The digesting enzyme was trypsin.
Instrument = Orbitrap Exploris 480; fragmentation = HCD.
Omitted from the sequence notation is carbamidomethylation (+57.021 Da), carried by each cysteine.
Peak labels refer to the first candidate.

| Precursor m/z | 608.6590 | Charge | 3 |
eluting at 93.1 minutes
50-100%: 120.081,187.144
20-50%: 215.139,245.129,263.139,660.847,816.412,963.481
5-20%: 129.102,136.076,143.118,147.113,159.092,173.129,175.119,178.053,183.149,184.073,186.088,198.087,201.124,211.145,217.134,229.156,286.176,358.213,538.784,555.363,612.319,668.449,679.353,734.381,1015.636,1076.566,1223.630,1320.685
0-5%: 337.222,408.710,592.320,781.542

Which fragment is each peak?
120.081 -> imm(F), 175.119 -> y1, 187.144 -> a2, 215.139 -> b2, 217.134 -> internal-FP-CO, 245.129 -> internal-FP, 286.176 -> b3, 358.213 -> internal-PFL, 408.710 -> y7^2, 538.784 -> y9^2, 592.320 -> y5, 612.319 -> y10^2, 660.847 -> y11^2, 679.353 -> y6, 734.381 -> y12^2, 816.412 -> y7, 963.481 -> y8, 1076.566 -> y9, 1223.630 -> y10, 1320.685 -> y11

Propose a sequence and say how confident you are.
TLAAFPFLFHSFNGVR (prob. 99%)

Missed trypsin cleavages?
None.

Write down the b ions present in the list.
b2 and b3.

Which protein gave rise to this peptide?
Cytochrome b subunit of succinate dehydrogenase, Sdh3p (SDH3, A0ABP0DP70, Sporothrix epigloea), residues 135 to 150.

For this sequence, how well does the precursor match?
From the calculated m/z, 608.6579, an error of +1.8 ppm follows.